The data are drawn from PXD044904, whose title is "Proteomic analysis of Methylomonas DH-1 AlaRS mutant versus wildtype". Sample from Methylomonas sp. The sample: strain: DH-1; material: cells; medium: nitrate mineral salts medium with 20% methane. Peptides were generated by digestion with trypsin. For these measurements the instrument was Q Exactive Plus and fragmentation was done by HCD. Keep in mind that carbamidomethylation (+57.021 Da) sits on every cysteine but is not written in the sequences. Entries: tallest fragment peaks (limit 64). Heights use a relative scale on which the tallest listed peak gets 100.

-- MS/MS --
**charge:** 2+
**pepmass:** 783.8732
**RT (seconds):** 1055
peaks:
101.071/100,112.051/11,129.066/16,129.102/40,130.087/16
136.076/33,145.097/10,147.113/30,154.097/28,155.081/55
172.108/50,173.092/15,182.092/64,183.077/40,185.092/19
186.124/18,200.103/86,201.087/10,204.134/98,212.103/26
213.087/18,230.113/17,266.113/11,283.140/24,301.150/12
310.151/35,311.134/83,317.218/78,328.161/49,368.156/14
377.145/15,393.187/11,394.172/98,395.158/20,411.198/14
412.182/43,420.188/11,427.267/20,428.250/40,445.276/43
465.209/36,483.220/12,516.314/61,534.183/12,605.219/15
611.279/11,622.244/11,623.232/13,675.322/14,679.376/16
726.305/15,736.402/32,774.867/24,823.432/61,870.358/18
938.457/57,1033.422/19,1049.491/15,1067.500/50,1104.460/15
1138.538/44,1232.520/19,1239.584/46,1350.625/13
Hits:
- QAQTAEDSGYAQLGK - 0.99
Molecular formula: C65H103N19O26; Cleavages seen: 13 of 14; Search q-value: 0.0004; Precursor neutral mass: 1565.732 Da; Stretches of unproven order: Q1-A2
Fragment matches:
| m/z | ion |
|---|---|
| 147.11 | y1 |
| 204.13 | y2 |
| 317.22 | y3 |
| 445.28 | y4 |
| 516.31 | y5 |
| 679.38 | y6 |
| 736.40 | y7 |
| 823.43 | y8 |
| 938.46 | y9 |
| 1067.50 | y10 |
| 1138.54 | y11 |
| 1239.58 | y12 |
| 200.10 | b2 |
| 328.16 | b3 |
| 129.10 | y1-18 |
| 130.09 | y1-17 |
| 186.12 | y2-18 |
| 427.27 | y4-18 |
| 428.25 | y4-17 |
| 1049.49 | y10-18 |
| 1350.63 | y13-17 |
| 675.32 | y13-18^2 |
| 182.09 | b2-18 |
| 183.08 | b2-17 |
| 310.15 | b3-18 |
| 311.13 | b3-17 |
| 411.20 | b4-18 |
| 412.18 | b4-17 |
| 483.22 | b5-17 |
| 611.28 | b6-18 |
| 726.31 | b7-18 |
| 870.36 | b9-18 |
| 1033.42 | b10-18 |
| 1104.46 | b11-18 |
| 1232.52 | b12-18 |
| 101.07 | a1 |
| 172.11 | a2 |
| 774.87 | prec-18^2 |
| 145.10 | internal TA-28 |
| 155.08 | internal TA-18 |
| 173.09 | internal TA |
| 201.09 | internal AE |
| 212.10 | internal QT-18 |
| 230.11 | internal QT |
| 283.14 | internal AQT-18 |
| 301.15 | internal AQT |
| 420.19 | internal GYAQ |
| 136.08 | imm(Y) |